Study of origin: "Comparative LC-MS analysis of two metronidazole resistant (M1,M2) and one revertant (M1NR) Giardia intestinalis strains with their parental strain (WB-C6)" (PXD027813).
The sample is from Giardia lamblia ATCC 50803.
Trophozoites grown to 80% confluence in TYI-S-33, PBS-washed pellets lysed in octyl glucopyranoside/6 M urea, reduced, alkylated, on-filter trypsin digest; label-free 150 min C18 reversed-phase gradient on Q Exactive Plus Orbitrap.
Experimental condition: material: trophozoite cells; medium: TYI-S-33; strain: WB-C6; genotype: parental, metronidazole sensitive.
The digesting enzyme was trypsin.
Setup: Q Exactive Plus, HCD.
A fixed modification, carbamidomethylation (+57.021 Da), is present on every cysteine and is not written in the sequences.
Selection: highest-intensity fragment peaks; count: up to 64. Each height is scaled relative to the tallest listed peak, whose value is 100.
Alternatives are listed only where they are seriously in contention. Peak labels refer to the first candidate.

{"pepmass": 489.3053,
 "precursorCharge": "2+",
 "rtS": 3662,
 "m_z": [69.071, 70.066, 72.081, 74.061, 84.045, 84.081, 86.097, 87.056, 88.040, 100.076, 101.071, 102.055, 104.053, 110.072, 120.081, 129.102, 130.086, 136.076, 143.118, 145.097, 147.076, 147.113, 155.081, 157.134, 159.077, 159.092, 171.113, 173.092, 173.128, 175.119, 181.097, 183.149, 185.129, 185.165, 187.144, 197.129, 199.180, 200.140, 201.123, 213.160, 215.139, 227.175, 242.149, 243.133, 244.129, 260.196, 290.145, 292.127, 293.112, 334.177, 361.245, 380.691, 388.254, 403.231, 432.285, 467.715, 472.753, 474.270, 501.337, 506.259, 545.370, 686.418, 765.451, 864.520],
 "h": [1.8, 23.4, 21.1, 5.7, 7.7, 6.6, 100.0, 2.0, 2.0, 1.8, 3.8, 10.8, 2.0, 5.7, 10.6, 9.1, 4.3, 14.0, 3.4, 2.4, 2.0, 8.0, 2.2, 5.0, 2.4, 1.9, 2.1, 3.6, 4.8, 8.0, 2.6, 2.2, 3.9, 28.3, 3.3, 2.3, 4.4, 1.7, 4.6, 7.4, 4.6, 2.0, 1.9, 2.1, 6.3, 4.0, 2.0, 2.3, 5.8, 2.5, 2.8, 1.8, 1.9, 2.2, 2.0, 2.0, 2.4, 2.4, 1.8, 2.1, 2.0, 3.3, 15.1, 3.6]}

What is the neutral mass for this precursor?
A neutral mass of 976.596 Da follows from (m/z − 1.00728) × 2.

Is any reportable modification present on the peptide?
No modification to report.

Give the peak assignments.
ion	m/z
y1 +K	147.113
y2 +L	260.196
y3 +T	361.245
y4 +A	432.285
y5 +L	545.370
y7 +GY	765.451
y8 +V	864.520
b2 +IV	213.160
y1-H2O	129.102
y1-NH3	130.086
a2	185.165
AT-CO internal	145.097
AT-H2O internal	155.081
LA-CO internal	157.134
AT internal	173.092
LA internal	185.129
TL-CO internal	187.144
TL-H2O internal	197.129
TL internal	215.139
GYL internal	334.177
immonium V	72.081
immonium T	74.061
immonium K-NH3	84.081
immonium L/I	86.097
immonium Y	136.076

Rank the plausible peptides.
IVGYLATLK - 0.99